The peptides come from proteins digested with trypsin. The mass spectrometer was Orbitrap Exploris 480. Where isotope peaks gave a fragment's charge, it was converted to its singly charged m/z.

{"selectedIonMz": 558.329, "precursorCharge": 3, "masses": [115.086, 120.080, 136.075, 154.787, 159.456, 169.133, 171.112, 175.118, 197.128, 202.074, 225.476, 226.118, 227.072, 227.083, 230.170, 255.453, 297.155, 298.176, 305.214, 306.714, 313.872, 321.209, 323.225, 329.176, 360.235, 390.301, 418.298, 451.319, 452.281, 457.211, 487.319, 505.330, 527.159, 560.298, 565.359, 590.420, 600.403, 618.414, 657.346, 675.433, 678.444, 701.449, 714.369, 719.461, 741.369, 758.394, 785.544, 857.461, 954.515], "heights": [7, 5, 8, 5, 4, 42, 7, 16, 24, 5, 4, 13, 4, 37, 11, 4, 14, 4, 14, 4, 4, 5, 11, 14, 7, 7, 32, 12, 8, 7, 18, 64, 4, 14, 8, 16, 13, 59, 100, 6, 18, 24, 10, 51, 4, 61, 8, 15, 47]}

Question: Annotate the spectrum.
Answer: 175.118 y(1) | 560.298 y(4) | 657.346 y(5) | 329.176 y(5)(2+) | 758.394 y(6) | 857.461 y(7) | 954.515 y(8) | 418.298 b(1) | 505.330 b(2) | 618.414 b(3) | 719.461 b(4) | 741.369 y(6)-17 | 487.319 b(2)-18 | 600.403 b(3)-18 | 701.449 b(4)-18 | 390.301 a(1) | 590.420 a(3) | 169.133 int. PV-28 | 197.128 int. PV | 297.155 int. PAQ | 298.176 int. TPV | 305.214 cleaved tag

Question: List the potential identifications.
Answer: [TMTpro]-LSITPVTPAQWR
Assignment confidence: secure, 99%
Next best: none in contention

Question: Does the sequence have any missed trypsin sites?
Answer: Missed cleavages: none.

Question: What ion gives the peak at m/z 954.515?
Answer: At m/z 954.515: y(8), corresponding to the last 8 residues (PVTPAQWR), charge 1+.